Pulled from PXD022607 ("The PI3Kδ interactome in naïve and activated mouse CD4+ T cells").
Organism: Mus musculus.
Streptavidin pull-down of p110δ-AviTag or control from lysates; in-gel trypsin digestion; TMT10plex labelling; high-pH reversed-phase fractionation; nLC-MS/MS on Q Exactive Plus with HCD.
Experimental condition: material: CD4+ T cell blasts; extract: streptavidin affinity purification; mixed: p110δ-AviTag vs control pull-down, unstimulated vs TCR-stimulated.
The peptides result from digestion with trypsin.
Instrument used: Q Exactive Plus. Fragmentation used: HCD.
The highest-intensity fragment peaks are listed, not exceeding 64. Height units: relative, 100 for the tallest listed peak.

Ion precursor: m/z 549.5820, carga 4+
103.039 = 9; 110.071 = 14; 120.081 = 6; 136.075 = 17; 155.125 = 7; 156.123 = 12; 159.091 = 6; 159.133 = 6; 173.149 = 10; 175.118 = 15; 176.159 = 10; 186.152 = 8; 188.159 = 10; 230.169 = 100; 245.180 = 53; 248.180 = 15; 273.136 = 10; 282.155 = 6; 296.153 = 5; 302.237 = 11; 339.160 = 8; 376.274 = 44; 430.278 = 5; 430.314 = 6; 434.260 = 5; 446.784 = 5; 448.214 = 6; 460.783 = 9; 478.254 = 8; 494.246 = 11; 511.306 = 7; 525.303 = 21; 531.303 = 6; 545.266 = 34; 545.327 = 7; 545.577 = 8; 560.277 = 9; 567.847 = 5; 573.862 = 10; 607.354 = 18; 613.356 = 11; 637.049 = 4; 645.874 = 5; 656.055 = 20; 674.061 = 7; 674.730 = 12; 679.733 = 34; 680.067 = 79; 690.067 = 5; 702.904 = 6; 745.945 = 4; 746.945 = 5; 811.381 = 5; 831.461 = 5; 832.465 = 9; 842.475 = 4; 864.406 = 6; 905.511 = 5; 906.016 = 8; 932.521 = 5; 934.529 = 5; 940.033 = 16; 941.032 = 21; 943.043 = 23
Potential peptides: {"(+229.16)-GFK(+229.16)EEIQK(+229.16)GDK(+229.16)": 0.99}
Modified residues: a TMT 6/10/11-plex tag on the N-terminus, a TMT 6/10/11-plex tag on K3, a TMT 6/10/11-plex tag on K8 and a TMT 6/10/11-plex tag on K11
Formula: C88[13C]16H171N19[15N]4O27
Calculated monoisotopic mass: 2194.3133 Da
Precursor mass error: -6.6 ppm
Bond coverage: 7 of 10
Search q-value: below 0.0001
Protein match: Bcl-2-associated transcription factor 1 (Bclaf1, Q8K019)
Taxon: Mus musculus
Neutral mass: 2194.299 Da
Residues the ladder does not order: I6-Q7, K8-D10
Assignments: 120.08 Imm-F, 230.17 cleaved tag, 376.27 y1, 434.26 b2, 460.78 b4++, 525.30 b5++, 545.33 p-NH3++++, 545.58 p-NH3++++ isotope, 573.86 y6++, 607.35 b10+++, 637.05 y10+++, 645.87 b7++, 702.90 y8++